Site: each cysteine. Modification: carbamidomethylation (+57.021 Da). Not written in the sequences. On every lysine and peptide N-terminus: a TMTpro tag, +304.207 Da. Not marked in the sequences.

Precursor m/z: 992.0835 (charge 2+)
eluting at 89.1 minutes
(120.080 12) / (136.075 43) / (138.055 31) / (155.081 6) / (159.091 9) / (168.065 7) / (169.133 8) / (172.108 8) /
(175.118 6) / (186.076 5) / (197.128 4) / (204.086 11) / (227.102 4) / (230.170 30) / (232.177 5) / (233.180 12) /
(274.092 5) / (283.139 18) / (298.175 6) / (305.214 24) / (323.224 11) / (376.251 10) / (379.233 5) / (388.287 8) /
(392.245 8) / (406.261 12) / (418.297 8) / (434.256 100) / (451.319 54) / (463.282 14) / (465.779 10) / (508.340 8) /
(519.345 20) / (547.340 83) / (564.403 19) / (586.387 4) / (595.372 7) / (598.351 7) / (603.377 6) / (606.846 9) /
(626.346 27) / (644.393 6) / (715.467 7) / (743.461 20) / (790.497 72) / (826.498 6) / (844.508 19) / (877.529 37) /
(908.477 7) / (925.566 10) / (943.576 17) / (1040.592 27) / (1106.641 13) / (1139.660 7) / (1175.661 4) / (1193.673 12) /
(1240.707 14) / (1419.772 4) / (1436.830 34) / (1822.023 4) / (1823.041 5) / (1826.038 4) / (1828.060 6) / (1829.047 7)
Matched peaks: 136.075 is immonium Y; 169.133 is internal PV-CO; 197.128 is internal PV; 227.102 is internal PE; 298.175 is internal PVT; 305.214 is whole tag; 406.261 is a1; 434.256 is b1; 451.319 is y1; 519.345 is a2; 547.340 is b2; 564.403 is y2; 644.393 is b3; 715.467 is a4; 743.461 is b4; 790.497 is y4; 826.498 is b5-H2O; 844.508 is b5; 877.529 is y5; 925.566 is b6-H2O; 943.576 is b6; 1040.592 is y6; 1106.641 is b7; 1139.660 is y7; 1175.661 is b8-H2O; 1193.673 is b8; 1240.707 is y8; 1419.772 is b10; 1436.830 is y10
Sequence: EIPVTVYSPEIK
Probability: 99%
Modified residues: only the fixed ones
Formula: C80[13C]14H153N15[15N]4O26
Theoretical neutral mass: 1982.1585 Da
Mass error: -3.1 ppm
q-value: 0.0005
Protein: Isoform 6 of Periostin (POSTN, Q15063-6)
Residues: 663-674
Taxon: Homo sapiens
Neutral mass: 1982.152 Da

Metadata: Sample origin: Homo sapiens. Peptides were produced with trypsin as the protease. The spectra come from Orbitrap Exploris 480, and fragmentation was by HCD.